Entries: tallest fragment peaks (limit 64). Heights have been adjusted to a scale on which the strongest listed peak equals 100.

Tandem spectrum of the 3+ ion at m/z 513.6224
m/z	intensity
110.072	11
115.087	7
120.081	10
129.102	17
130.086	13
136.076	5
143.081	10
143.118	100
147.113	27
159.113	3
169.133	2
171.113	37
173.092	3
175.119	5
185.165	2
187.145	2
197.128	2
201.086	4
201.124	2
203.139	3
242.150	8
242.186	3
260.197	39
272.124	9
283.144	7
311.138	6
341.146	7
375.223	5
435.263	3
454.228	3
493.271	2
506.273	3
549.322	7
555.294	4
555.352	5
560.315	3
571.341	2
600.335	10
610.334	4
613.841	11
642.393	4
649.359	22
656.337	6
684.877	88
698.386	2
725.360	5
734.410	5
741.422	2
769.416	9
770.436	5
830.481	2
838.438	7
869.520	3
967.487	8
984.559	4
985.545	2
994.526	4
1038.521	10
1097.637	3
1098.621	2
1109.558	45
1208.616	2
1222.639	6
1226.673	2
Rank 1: AVAAEIDRLPQDIK
Reliability: firm, 99%
Molecular formula: C67H115N19O22
Explained intensity: 68%
Bond coverage: 10 of 13
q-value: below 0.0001
Order not fixed by the main ion series: I6-D7, R8-L9, P10-Q11
Fragment matches:
- 147.113: y1
- 260.197: y2
- 375.223: y3
- 600.335: y5
- 869.520: y7
- 435.263: y7(2+)
- 1097.637: y9
- 549.322: y9(2+)
- 1226.673: y10
- 613.841: y10(2+)
- 649.359: y11(2+)
- 684.877: y12(2+)
- 734.410: y13(2+)
- 171.113: b2
- 242.150: b3
- 129.102: y1-H2O
- 130.086: y1-NH3
- 242.186: y2-H2O
- 143.118: a2
- 115.087: internal-AA-CO
- 143.081: internal-AA
- 173.092: internal-AE-CO
- 201.086: internal-AE
- 272.124: internal-AAE
- 341.146: internal-PQD
- 454.228: internal-LPQD

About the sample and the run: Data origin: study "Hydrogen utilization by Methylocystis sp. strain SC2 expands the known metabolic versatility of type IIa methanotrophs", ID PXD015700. Species sampled: Methylocystis hydrogenophila. Sample details: strain: SC2; material: cells. Digestion of the proteins employed trypsin. Instrument of acquisition: Q Exactive.